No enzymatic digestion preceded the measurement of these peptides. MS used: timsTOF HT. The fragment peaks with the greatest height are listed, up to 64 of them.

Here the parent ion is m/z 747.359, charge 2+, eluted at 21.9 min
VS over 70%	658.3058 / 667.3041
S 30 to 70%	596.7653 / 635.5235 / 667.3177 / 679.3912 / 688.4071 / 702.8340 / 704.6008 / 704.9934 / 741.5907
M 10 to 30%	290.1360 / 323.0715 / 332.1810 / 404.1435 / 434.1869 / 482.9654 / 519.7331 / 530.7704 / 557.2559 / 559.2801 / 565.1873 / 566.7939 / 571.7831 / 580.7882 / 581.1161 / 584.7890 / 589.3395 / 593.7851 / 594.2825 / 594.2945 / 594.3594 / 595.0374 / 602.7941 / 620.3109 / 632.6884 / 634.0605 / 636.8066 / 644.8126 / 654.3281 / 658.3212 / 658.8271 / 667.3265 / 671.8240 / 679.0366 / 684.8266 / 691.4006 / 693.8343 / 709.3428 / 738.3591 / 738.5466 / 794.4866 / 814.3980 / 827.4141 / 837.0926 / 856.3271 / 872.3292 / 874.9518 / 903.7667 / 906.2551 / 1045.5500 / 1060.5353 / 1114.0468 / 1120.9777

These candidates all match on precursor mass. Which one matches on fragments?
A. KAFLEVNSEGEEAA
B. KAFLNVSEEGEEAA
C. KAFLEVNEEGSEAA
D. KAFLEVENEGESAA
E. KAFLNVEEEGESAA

C; KAFLEVNEEGSEAA.

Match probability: 99%
Peak identities: 290.1360 [y3]; 434.1869 [y5]; 589.3395 [b5]; 688.4071 [b6]; 1060.5353 [b9]; 530.7704 [b9(2+)]; 559.2801 [b10(2+)]; 602.7941 [b11(2+)]; 667.3177 [b12(2+)]; 702.8340 [b13(2+)]; 593.7851 [b11-H2O(2+)]; 594.2825 [b11-NH3(2+)]; 658.3058 [b12-H2O(2+)]; 693.8343 [b13-H2O(2+)]; 738.3591 [precursor-H2O(2+)]